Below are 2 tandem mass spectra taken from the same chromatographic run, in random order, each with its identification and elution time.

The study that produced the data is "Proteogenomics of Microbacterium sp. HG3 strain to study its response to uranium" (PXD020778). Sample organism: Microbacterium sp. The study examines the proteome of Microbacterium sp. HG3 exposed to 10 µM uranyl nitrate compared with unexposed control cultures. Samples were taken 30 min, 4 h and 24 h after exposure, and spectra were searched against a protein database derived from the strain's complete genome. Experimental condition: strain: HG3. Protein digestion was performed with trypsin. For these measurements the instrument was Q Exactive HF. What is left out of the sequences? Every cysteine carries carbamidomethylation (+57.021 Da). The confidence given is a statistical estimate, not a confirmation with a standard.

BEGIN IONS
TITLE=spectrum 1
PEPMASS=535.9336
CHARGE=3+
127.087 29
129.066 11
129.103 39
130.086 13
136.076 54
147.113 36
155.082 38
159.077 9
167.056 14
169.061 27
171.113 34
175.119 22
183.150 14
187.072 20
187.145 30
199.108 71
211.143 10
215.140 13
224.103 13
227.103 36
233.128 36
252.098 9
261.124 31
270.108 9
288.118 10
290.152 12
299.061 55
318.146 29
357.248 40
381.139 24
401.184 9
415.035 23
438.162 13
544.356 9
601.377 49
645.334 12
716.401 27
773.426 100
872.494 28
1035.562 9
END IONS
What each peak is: 147.113 is y1+ +K, 544.356 is y5+, 601.377 is y6+ +G, 716.401 is y7+ +N(deam), 773.426 is y8+ +G, 872.494 is y9+ +V, 1035.562 is y10+ +Y, 187.072 is b2+ +EG, 288.118 is b3+ +T, 129.103 is y1-H2O+, 130.086 is y1-NH3+, 169.061 is b2-H2O+, 270.108 is b3-H2O+, 159.077 is a2+, 318.146 is internal GPY, 136.076 is imm(Y)
ID: EGTEGPYVGN(deam)GGAIRK (very strong)
RT (min): 21.5

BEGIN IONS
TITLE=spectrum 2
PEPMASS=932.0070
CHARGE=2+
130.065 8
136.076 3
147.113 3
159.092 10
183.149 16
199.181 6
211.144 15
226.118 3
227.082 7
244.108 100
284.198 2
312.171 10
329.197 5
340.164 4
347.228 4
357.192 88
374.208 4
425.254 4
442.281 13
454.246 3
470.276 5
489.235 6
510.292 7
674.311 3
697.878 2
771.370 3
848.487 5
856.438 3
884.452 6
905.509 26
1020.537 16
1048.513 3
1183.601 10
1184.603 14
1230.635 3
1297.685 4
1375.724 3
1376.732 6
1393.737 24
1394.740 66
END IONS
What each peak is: 147.113 is y1+ +K, 347.228 is y3+ +TV, 510.292 is y4+ +Y, 848.487 is y7+ +PQI, 905.509 is y8+ +G, 1020.537 is y9+ +N(deam), 1183.601 is y10+ +Y, 1393.737 is y12+ +PL, 244.108 is b2+ +WG, 357.192 is b3+ +L, 470.276 is b4+ +I, 1375.724 is y12-H2O+, 329.197 is a3+, 442.281 is a4+, 183.149 is internal IP-CO, 211.144 is internal IP, 226.118 is internal PQ, 284.198 is internal GLI, 374.208 is internal PLY, 489.235 is internal PLYN(deam), 136.076 is imm(Y), 159.092 is imm(W), 1184.603 is y10+ isotope
ID: WGLIPLYN(deam)GPQIYTVK (very strong)
RT (min): 109.3